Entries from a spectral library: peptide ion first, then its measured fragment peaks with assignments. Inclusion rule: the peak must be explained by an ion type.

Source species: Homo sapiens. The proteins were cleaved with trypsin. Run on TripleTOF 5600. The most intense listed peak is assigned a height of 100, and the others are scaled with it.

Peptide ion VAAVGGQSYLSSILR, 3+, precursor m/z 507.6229
{86.099, 61} = imm L/I
{136.080, 28} = imm Y
{143.117, 12} = a2
{171.115, 16} = b2
{242.151, 33} = b3
{341.223, 14} = b4
{401.298, 16} = y3
{488.322, 36} = y4
{525.286, 11} = y9-NH3^2
{557.348, 16} = y5-H2O
{575.355, 100} = y5
{583.312, 16} = b7
{670.357, 19} = b8
{688.439, 56} = y6
{815.416, 22} = b9-H2O
{920.540, 14} = y8-H2O
{1123.627, 8} = y10
{1180.616, 5} = y11
Probability: 0.99